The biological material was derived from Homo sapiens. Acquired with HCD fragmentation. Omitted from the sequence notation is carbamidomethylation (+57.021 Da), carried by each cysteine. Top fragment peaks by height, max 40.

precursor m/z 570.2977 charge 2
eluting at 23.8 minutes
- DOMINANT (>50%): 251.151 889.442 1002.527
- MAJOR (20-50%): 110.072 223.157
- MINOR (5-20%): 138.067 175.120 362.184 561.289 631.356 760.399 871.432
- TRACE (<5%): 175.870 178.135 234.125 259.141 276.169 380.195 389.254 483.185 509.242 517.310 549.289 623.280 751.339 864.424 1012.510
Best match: HLEENQLTR
How sure: almost certain, 99%
Mods: none; Elemental formula: C47H78N16O17; Backbone bonds with an ion: 8 of 8; Source protein: Leucine-rich repeat neuronal protein 2 (LRRN2, O75325); Protein positions: 123-131; Organism: Homo sapiens; Neutral mass: 1138.581 Da; Residues whose order the peaks leave open: none
Labelled peaks: 110.07 = imm H, 175.12 = y1, 223.16 = a2, 251.15 = b2, 259.14 = y2-NH3, 276.17 = y2, 362.18 = b3-H2O, 380.20 = b3, 389.25 = y3, 509.24 = b4, 517.31 = y4, 561.29 = parent-H2O++, 623.28 = b5, 631.36 = y5, 751.34 = b6, 760.40 = y6, 864.42 = b7, 871.43 = y7-H2O, 889.44 = y7, 1002.53 = y8